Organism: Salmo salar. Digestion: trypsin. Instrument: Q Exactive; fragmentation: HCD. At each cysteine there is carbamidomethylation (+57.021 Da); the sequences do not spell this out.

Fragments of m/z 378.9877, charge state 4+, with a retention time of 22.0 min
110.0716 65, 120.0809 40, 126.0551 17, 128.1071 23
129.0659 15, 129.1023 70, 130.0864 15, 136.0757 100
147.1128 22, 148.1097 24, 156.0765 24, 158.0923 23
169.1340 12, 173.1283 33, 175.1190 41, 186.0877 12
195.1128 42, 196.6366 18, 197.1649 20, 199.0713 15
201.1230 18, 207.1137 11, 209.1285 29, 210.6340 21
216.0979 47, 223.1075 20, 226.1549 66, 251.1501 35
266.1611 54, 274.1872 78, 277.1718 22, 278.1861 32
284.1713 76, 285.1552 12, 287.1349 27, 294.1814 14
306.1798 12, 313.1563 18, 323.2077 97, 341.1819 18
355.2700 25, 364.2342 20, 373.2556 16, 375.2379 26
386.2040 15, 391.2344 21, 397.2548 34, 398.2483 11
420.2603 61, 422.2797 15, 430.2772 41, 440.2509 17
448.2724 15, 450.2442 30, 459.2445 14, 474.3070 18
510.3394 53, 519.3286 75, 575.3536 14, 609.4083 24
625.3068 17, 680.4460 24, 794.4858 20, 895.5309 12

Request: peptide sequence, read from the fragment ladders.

The uncharged mass of the precursor at m/z 378.9877 (4+) is 1511.922 Da.

The y-ion series, read from the C-terminus, with a start of 19.018 (water plus a proton):
y1 147.1128: +128.0950 = K
y2 284.1713: +137.0585 = H
y3 397.2548: +113.0835 = L/I
y4 510.3394: +113.0846 = L/I
y5 609.4083: +99.0689 = V
y6 680.4460: +71.0377 = A
y7 794.4858: +114.0398 = N
y8 895.5309: +101.0451 = T
Delta mass, final y ion to intact peptide (MH+): 617.40 = an unread stretch

b ions in order from the N-terminus, measured from a proton (1.007):
b2 226.1549: +225.1476 = a gap that fits K + P (order open)
b3 323.2077: +97.0528 = P
b4 420.2603: +97.0526 = P
b5 519.3286: +99.0683 = V

Given the precursor mass, the b ion at 519.3286 and the y ion at 895.5309 break bonds that are 99.08 apart: V

Together the steps give (225.1476 Da)PPVVTNAVLLHK, with each open stretch written as its mass. Any L could be I.

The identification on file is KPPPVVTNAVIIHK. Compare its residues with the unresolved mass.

225.1476: KP, 225.148 by calculation
Calculated mass 1511.919 Da; observed 1511.922 Da.

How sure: confident
Peak labels: 110.0716 = imm H; 129.1023 = y1-H2O+; 130.0864 = y1-NH3+; 147.1128 = y1+; 209.1285 = b2-NH3+; 210.6340 = b4++; 226.1549 = b2+; 266.1611 = y2-H2O+; 284.1713 = y2+; 285.1552 = int. NAV; 287.1349 = int. TNA; 294.1814 = int. PPV; 306.1798 = b3-NH3+; 323.2077 = b3+; 364.2342 = int. IIH; 386.2040 = int. VTNA; 391.2344 = int. PPPV; 397.2548 = y3+; 420.2603 = b4+; 448.2724 = y8++; 510.3394 = y4+; 519.3286 = b5+; 609.4083 = y5+; 680.4460 = y6+; 794.4858 = y7+; 895.5309 = y8+